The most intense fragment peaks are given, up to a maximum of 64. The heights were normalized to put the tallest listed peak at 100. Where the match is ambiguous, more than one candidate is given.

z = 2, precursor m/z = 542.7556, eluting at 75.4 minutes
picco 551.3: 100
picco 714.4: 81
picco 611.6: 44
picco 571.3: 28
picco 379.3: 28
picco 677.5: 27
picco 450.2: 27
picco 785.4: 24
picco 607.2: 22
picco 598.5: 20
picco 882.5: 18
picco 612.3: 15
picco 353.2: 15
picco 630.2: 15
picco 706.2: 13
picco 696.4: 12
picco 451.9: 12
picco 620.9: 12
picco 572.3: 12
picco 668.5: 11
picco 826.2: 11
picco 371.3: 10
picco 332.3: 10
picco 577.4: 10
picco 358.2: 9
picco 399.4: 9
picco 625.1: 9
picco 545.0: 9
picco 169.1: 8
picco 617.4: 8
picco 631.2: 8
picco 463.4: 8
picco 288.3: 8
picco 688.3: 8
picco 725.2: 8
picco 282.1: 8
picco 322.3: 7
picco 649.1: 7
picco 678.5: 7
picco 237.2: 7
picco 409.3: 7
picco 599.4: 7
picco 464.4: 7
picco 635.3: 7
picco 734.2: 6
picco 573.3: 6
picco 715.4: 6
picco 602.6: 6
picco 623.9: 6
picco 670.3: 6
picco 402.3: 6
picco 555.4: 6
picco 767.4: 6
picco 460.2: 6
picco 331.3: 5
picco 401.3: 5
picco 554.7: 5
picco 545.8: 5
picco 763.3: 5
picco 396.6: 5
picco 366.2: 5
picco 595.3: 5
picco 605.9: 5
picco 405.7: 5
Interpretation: DSPAYTAGFR
Estimated probability: 99%
Calculated monoisotopic mass: 1083.4985 Da
Share of listed intensity explained: 43%
Protein match: RIP metalloprotease RseP (B9G79_00735, A0A1Z3N3Y7)
Protein positions: 143-152
Protein's organism: Bdellovibrio bacteriovorus
Residues the ladder does not order: D1-S2, F9-R10
Peaks accounted for:
b3-H2O+: 282.1
y2+: 322.3
b4-H2O+: 353.2
b4+: 371.3
y3+: 379.3
y4+: 450.2
y5+: 551.3
b6+: 635.3
b7-H2O+: 688.3
b7+: 706.2
y6+: 714.4
y6+ 13C: 715.4
b8+: 763.3
y7-H2O+: 767.4
y7+: 785.4
y8+: 882.5

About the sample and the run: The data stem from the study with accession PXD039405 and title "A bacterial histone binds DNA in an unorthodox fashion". Sample conditions: organism: Bdellovibrio bacteriovorus; material: cells; extract: sucrose gradient top fraction (soluble cytosolic proteins); method: LTQ Orbitrap Velos, CID, 120 min stepped gradient. Digestion of the proteins employed trypsin. These are CID spectra. Fragment masses are of low resolution, good to about 0.5 m/z.